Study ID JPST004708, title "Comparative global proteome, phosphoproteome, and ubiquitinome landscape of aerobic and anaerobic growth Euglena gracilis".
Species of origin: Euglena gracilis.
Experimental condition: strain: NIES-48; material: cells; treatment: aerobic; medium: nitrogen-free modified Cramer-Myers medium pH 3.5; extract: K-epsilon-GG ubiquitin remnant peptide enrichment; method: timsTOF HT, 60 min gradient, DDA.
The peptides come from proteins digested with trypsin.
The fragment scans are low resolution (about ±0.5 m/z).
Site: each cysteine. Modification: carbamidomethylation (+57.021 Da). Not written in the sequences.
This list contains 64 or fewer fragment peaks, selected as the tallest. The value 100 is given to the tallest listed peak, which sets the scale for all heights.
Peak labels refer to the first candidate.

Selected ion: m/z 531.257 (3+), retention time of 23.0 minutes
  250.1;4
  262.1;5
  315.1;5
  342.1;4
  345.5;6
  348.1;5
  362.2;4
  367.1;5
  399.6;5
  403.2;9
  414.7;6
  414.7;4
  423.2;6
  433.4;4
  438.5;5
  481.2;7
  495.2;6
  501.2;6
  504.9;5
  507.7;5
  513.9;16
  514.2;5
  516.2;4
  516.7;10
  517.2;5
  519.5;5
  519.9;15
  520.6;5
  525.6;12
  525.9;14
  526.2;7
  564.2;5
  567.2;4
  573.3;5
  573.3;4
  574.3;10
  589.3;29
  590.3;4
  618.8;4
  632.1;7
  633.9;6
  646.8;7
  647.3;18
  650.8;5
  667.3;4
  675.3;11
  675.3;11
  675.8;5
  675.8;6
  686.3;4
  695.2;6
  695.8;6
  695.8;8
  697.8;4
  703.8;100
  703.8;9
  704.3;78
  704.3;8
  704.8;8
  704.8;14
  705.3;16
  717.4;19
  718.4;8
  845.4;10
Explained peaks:
  403.2 y3
  516.7 y8(2+)
  525.6 parent-18(3+)
  589.3 y5
  590.3 y5 M+1
  647.3 y10(2+)
  675.3 y11(2+)
  703.8 y12(2+)
  717.4 y6
  718.4 y6 M+1
  845.4 y7
Likeliest peptide: GQGGFNWQKGELDR, 99%
Modifications: none
Share of listed intensity explained: 36%
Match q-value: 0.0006
Measured neutral mass: 1590.749 Da